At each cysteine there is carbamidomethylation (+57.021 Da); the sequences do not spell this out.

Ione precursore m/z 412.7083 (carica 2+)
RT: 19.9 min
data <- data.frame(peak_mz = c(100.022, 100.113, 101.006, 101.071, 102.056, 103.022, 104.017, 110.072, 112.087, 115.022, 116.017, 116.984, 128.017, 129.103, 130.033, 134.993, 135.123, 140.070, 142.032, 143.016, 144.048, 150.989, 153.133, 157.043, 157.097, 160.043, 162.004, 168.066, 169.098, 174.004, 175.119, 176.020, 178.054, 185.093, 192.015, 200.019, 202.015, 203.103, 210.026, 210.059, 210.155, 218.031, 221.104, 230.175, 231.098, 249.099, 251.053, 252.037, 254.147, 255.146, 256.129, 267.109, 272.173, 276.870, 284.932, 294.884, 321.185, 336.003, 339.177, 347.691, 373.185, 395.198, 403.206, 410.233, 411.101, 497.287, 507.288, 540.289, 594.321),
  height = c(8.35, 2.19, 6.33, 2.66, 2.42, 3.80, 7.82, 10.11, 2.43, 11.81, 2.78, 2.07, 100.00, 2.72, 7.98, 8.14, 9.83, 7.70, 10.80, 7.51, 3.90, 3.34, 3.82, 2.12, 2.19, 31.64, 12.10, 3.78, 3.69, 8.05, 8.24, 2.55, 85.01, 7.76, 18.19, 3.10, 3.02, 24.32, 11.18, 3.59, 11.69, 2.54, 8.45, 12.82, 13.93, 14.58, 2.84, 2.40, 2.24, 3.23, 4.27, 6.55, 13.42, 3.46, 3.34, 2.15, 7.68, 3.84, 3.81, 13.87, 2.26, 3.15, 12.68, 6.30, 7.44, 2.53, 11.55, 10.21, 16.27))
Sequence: TESPAEGK(+6), leaning, 75%
Observed mass: 823.402 Da
Fragment matches: 153.133 -> y1+, 210.155 -> y2+, 410.233 -> y4+, 507.288 -> y5+, 254.147 -> y5++, 594.321 -> y6+, 231.098 -> b2+, 135.123 -> y1-H2O+, 321.185 -> y3-H2O+, 203.103 -> a2+, 102.056 -> E immonium

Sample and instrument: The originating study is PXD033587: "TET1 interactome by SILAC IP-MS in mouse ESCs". In terms of species, the sample is from Mus musculus. Sample conditions: material: embryonic stem cells; silac mix: Tet1 FLAG IP (light) vs empty vector IP (heavy). The protease here was trypsin. MS/MS on LTQ Orbitrap Velos, fragmentation by HCD.